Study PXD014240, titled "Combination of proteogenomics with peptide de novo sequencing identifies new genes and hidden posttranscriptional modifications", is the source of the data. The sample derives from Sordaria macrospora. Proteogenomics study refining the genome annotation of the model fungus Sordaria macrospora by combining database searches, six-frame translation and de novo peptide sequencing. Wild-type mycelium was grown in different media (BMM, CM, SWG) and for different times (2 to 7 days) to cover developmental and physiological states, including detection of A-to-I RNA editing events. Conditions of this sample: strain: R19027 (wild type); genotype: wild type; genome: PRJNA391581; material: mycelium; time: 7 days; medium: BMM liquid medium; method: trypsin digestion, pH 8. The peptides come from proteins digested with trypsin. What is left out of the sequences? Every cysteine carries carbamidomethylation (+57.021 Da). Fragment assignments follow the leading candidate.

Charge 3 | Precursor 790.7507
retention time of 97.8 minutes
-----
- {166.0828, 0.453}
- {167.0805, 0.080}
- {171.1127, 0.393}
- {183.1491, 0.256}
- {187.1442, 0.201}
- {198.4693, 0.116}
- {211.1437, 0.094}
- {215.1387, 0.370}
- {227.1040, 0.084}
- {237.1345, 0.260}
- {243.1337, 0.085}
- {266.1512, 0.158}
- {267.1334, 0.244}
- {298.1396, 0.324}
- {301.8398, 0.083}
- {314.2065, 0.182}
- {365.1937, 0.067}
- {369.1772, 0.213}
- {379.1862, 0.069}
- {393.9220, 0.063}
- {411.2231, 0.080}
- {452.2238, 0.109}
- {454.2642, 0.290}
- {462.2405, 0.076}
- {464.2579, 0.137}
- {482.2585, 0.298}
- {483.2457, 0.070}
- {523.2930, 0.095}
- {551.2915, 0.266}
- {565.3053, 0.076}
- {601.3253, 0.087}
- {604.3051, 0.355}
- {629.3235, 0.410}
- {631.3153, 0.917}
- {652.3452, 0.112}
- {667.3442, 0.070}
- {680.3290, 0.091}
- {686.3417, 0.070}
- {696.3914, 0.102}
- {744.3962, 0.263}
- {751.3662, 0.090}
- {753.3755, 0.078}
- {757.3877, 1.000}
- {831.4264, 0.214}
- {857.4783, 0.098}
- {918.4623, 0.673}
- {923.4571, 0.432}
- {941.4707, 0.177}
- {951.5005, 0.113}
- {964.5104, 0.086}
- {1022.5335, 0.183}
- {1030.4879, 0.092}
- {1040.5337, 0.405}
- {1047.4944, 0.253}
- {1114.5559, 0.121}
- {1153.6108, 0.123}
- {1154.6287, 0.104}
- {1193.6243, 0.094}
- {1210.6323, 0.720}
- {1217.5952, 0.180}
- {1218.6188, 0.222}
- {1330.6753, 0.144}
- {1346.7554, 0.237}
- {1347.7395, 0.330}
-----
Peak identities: 166.08 = y1, 171.11 = internal-LG, 215.14 = internal-LE-CO, 237.13 = internal-HV, 243.13 = internal-LE, 267.13 = y2, 298.14 = b3, 365.19 = internal-GGIH, 369.18 = b4, 411.22 = internal-PEAL, 454.26 = a5, 464.26 = b5-H2O, 482.26 = b5, 604.31 = y5, 629.32 = b6, 686.34 = internal-PEALFQ, 757.39 = b7, 831.43 = y8, 918.46 = y9, 923.46 = b9-H2O, 941.47 = b9, 1022.53 = b10-H2O, 1040.53 = b10, 1047.49 = y10, 1153.61 = b11, 1193.62 = b12-NH3, 1210.63 = b12, 1217.60 = y12, 1330.68 = y13
Shortlist: {"APEALFQPSVLGLESGGIHVTTF": "99%"}
Chemical formula: C109H168N26O33
Mass error: +1.5 ppm
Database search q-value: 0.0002
Specificity: one end was not made by the enzyme